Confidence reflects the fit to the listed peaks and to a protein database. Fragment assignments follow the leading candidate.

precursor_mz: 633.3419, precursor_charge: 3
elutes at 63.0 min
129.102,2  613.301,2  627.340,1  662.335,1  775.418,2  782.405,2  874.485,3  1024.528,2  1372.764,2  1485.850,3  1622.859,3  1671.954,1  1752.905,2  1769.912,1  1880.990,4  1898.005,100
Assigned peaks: 662.335 is y5 | 775.418 is y6 | 874.485 is y7 | 1372.764 is y11 | 1485.850 is y12 | 1671.954 is y14 | 782.405 is b7 | 1024.528 is b9 | 1622.859 is b14 | 129.102 is y1-H2O | 627.340 is parent-H2O+++ | 1898.005 is parent
Best candidate: [Gln->pyro-Glu]-QDSVLKQLEVLKEEEK [0.99]
Chemical formula: C83H140N20O30; Calculated monoisotopic mass: 1897.0044 Da; Precursor error: -0.3 ppm; Intensity explained: 93%; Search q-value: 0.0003; Source protein: Kirre like nephrin family adhesion molecule 3 (KIRREL3, A0A3Q1M1Y9); Neutral mass: 1897.004 Da; Order taken from the database: Q1-D2, S3-V4, K6-Q7, L8-E9, K12-E14, E15-K16

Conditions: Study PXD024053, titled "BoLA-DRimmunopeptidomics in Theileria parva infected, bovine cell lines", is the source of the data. Organism: Bos taurus. Which protease was used? None; the peptides were measured undigested.